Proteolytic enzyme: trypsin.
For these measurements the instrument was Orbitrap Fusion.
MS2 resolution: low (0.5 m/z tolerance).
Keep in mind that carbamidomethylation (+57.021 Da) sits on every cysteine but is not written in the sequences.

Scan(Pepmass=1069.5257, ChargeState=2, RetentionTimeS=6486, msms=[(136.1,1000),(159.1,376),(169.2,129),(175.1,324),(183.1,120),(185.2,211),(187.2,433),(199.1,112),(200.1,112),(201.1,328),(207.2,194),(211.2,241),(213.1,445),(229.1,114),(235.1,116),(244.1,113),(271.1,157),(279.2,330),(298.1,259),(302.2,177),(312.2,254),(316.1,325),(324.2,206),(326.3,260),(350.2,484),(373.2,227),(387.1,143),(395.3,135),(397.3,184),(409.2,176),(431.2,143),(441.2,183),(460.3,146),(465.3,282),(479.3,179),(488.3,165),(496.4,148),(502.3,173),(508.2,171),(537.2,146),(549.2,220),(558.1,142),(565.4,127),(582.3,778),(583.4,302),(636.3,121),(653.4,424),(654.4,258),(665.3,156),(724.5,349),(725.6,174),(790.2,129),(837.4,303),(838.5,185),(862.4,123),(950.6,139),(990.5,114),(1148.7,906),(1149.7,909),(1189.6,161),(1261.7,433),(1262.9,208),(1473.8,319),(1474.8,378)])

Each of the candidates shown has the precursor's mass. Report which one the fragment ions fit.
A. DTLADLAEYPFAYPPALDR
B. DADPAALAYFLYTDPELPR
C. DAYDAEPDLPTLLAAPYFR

Answer: C
For the b and y ions, the match counts are 1 for A, 7 for B and 14 for C.

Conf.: high
Peak labels: imm(Y) at 136.1, a2 at 159.1, b2-H2O at 169.2, y1 at 175.1, b2 at 187.2, b3 at 350.2, b4 at 465.3, a5 at 508.2, y4-NH3 at 565.4, y4 at 582.3, y4 isotope at 583.4, y5-NH3 at 636.3, y5 at 653.4, b6 at 665.3, y6 at 724.5, y6 isotope at 725.6, y7 at 837.4, y7 isotope at 838.5, y8 at 950.6, b9 at 990.5, y10 at 1148.7, y11 at 1261.7, y11 isotope at 1262.9, y13 at 1473.8